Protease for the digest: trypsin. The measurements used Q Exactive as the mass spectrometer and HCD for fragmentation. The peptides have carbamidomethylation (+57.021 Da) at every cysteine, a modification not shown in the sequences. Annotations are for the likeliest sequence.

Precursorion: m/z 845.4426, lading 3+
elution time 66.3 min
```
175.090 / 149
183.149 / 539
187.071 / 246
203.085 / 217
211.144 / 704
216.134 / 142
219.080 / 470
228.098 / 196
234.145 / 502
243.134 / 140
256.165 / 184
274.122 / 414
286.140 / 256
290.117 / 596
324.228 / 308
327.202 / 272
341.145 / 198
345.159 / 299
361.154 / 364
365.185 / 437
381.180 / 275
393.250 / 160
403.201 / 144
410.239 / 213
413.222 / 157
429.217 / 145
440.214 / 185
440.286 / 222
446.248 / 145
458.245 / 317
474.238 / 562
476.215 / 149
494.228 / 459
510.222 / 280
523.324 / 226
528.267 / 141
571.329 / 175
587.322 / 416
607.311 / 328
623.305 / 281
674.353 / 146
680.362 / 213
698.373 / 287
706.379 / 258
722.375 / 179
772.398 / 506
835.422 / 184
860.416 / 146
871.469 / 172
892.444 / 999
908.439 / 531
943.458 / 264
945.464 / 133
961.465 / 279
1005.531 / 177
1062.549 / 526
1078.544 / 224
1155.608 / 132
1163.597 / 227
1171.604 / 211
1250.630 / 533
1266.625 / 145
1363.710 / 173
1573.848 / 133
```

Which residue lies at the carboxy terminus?
That is lysine (K).

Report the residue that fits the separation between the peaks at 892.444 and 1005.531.
A residue mass of 113.084, that of leucine or isoleucine (L/I), matches the observed gap of 113.087.

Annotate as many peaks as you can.
y8	892.444
int(PL)	211.144
b3	290.117
b5	474.238
int(PL-CO)	183.149
y12	1250.630
y10	1062.549
y2	234.145
b2	219.080
y4	494.228
y3	365.185
b6	587.322
b4	361.154
y5	607.311
int(PLL)	324.228
b10	961.465
b10-H2O	943.458
y6	706.379
int(GEV)	286.140
int(GE)	187.071
y11	1163.597
b6-CH4SO	523.324
b5-CH4SO	410.239
b12	1171.604
int(AAL)	256.165
y7	835.422
y9	1005.531
y13	1363.710
y4-H2O	476.215
b9	860.416
b7	674.353
int(M[Oxidation]AAL)	403.201
y2-H2O	216.134
int(LE)	243.134
y15	1573.848

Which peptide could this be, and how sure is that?
AM[Oxidation]AALLSGETPLLSTGLGEVLEMSK
Confidence: very high

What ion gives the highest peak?
Identity of m/z 892.444: y8 - the last 8 residues (GEVLEMSK), charge 1+.